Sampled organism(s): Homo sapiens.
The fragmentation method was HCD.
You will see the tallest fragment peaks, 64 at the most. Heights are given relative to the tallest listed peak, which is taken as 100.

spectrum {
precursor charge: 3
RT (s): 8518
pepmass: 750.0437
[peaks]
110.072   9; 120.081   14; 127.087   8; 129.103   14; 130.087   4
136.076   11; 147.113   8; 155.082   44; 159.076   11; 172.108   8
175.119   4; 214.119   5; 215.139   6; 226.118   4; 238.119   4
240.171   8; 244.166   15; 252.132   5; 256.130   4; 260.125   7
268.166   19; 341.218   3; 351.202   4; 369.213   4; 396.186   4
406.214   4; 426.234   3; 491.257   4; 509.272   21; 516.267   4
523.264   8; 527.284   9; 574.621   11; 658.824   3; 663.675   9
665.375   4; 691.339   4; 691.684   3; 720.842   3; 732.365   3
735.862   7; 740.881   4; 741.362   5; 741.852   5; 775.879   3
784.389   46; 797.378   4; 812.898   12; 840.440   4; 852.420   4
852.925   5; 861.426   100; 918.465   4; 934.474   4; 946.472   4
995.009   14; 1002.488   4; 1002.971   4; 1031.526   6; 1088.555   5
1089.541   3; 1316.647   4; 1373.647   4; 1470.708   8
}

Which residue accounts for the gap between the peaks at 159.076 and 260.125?
Delta = 101.049; match: threonine (T) (residue mass 101.048).

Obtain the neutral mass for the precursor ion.
Using (m/z − 1.00728) × 3, the mass is 2247.109 Da.

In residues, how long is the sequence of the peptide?
The peptide has 24 residues.

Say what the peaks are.
y1 at 147.113 | y5 at 509.272 | y6 at 665.375 | y9 at 934.474 | y10 at 1031.526 | y10++ at 516.267 | y11 at 1088.555 | y13 at 1316.647 | y13++ at 658.824 | y15 at 1470.708 | y15++ at 735.862 | y16++ at 784.389 | y17++ at 812.898 | y18++ at 861.426 | y20++ at 946.472 | y21++ at 995.009 | y21+++ at 663.675 | b2 at 159.076 | b3 at 260.125 | b6 at 527.284 | y1-H2O at 129.103 | y1-NH3 at 130.087 | y5-H2O at 491.257 | y16-NH3++ at 775.879 | y18-H2O++ at 852.420 | b5-H2O at 396.186 | internal PG-CO at 127.087 | internal PG at 155.082 | internal GTP-H2O at 238.119 | internal PGP at 252.132 | internal GTP at 256.130 | internal PGL at 268.166 | internal TPGL at 369.213 | internal PPGDR at 523.264 | immonium F at 120.081 | y18-H2O++ 13C at 852.925

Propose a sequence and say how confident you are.
TGTPGLPGPPGPMGPPGDRGFTGK [0.99]